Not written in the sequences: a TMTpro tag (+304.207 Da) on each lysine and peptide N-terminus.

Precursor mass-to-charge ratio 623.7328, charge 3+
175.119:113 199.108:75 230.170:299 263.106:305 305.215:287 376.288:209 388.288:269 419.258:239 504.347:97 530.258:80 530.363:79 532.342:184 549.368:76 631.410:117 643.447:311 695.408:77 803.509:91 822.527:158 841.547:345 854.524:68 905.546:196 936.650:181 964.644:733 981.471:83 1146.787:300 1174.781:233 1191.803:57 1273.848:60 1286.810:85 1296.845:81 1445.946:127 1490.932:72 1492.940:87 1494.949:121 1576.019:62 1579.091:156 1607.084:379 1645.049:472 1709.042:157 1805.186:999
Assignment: NLKPIKPM[Oxidation], moderate, 65%; or NLKPIKP[Oxidation]M, very weak, 30%
Positional isomers that this scan does not fully resolve.
Protein: Phosphoglycerate mutase 1 (Pgam1, Q9DBJ1)
Location: 223-230
Measured neutral mass: 1868.177 Da
Annotated peaks under the best match: 964.64 [b3] | 1607.08 [b6] | 841.55 [y5-CH4SO] | 643.45 [LKP internal] | 263.11 [y2] | 1146.79 [a5] | 305.22 [intact tag] | 419.26 [b1] | 1174.78 [b5] | 905.55 [y5] | 532.34 [b2] | 936.65 [a3] | 1579.09 [a6] | 631.41 [y3-CH4SO] | 504.35 [a2] | 695.41 [y3] | 199.11 [y2-CH4SO] | 1273.85 [y6-CH4SO]

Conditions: The sample was obtained from Mus musculus. Sample conditions: strain: C57BL/6J; genotype: wild type; mixed in run: ages 6, 15, 24 and 30 months. Digestion was done with trypsin. Spectrometer: Orbitrap Fusion Lumos.